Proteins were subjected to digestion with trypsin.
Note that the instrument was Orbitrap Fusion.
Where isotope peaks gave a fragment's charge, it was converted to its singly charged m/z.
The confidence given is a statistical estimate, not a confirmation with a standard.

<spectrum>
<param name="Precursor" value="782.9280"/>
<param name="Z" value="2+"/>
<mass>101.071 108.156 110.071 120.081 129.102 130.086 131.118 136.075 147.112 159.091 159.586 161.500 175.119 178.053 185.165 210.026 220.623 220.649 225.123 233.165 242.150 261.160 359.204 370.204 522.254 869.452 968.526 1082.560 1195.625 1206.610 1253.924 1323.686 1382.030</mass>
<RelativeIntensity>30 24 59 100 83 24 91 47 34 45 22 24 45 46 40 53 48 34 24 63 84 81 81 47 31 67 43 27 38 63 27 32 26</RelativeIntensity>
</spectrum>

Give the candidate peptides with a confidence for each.
1. LQQLNVYALYPSR (confidence 0.99)

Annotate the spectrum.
{"immonium Q": 101.07, "immonium Y": 136.08, "y1": 175.12, "b2-NH3": 225.12, "b2": 242.15, "y3": 359.20, "b3": 370.20, "y7": 869.45, "y8": 968.53, "y9": 1082.56, "y11": 1323.69}